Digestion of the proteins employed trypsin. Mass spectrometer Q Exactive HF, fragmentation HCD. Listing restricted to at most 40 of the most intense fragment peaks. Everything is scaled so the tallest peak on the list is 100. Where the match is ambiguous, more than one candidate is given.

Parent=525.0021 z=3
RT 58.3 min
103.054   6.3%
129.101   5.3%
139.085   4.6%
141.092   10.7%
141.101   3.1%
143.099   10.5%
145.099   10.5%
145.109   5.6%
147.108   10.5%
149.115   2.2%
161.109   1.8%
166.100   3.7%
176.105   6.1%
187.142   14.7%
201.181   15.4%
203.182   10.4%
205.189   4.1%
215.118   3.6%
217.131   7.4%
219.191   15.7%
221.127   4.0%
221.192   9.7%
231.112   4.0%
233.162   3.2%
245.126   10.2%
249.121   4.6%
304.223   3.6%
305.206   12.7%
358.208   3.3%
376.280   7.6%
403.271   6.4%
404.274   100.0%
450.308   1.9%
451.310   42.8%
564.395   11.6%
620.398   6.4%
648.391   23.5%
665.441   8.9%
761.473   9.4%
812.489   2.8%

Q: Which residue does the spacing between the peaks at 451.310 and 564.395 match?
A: The residue mass of leucine or isoleucine (L/I) is 113.084, which matches the gap of 113.085.

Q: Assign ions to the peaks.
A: y1 at 451.310; y2 at 564.395; y3 at 665.441; b1 at 404.274; b3 at 648.391; b4 at 761.473; a1 at 376.280; a3 at 620.398; internal PF-CO at 217.131; internal FT-CO at 221.127; internal PF at 245.126; internal FT at 249.121; internal PFL at 358.208; tag ion at 305.206

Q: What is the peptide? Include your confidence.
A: (+304.21)-VPFLFTIK(+304.21)
Reliability: 99%

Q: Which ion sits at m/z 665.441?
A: m/z 665.441 is y3: the last 3 residues (TIK), charge 1+.

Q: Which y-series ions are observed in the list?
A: y1, y2 and y3.

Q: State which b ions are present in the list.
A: b1, b3 and b4.

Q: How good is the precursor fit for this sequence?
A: Computed m/z 525.0040, giving -3.5 ppm error.